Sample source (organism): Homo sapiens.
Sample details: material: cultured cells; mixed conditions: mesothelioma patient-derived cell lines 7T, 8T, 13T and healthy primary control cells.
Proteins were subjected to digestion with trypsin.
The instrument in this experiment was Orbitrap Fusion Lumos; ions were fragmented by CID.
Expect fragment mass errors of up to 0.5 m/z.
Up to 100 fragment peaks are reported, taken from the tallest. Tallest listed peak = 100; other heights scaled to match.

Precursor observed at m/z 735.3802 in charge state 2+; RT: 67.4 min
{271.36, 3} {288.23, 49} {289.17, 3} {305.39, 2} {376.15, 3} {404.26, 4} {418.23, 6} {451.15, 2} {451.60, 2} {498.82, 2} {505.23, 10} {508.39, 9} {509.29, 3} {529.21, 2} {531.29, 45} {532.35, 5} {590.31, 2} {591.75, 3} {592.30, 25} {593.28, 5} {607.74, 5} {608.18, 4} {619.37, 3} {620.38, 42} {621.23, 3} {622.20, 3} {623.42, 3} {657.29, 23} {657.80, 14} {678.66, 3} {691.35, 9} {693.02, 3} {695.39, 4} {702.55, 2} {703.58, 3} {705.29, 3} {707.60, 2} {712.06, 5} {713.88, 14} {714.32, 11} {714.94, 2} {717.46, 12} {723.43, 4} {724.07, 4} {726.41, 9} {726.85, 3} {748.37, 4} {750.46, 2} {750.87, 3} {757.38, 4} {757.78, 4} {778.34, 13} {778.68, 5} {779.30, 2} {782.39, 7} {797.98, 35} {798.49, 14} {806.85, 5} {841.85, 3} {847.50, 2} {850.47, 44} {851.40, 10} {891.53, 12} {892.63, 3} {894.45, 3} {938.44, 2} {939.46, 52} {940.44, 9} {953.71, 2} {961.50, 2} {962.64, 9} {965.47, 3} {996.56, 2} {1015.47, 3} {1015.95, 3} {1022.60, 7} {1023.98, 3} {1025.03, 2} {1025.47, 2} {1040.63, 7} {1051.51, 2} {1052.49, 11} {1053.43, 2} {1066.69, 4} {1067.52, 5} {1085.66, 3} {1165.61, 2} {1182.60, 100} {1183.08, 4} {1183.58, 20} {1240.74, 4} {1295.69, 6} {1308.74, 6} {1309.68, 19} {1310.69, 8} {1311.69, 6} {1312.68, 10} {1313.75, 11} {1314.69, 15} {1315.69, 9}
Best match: (+304.21)-LSDGDMTSALR
Match confidence: 0.80
Observed mass: 1468.746 Da
What each peak is: 288.23 -> y2, 418.23 -> b1, 505.23 -> b2, 592.30 -> a3, 620.38 -> b3, 621.23 -> b3 13C, 726.41 -> precursor-H2O^2, 850.47 -> y8, 851.40 -> y8 13C, 965.47 -> y9, 996.56 -> a7, 1052.49 -> y10, 1053.43 -> y10 13C, 1182.60 -> b9, 1295.69 -> b10